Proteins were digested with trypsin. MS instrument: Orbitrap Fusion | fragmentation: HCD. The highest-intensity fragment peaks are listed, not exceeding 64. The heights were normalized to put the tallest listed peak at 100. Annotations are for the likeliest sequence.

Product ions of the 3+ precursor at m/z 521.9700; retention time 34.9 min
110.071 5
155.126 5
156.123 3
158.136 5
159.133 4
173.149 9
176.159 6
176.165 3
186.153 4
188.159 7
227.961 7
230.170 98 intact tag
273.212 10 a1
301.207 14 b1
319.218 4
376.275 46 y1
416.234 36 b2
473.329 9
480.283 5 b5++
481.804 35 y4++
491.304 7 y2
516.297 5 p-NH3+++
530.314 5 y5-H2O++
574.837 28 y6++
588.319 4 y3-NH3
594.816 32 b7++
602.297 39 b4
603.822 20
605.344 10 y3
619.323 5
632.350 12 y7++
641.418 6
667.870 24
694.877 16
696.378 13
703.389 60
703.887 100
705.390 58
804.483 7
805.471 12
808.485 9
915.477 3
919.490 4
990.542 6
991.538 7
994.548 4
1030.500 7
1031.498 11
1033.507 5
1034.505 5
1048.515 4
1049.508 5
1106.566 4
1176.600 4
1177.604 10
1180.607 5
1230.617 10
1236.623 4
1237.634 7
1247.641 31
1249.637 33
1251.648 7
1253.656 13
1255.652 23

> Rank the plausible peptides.
(+229.16)-ADADK(+229.16)NDK(+229.16) (99%)

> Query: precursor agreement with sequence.
Theoretical m/z = 521.9697, thus error = +0.6 ppm.

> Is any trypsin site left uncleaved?
Yes: after K5 (1 in all).

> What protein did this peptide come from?
Heat shock protein 83 (Hsp83, P02828), residues 635 to 642.

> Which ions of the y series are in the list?
y1, y2, y3, y4, y6 and y7.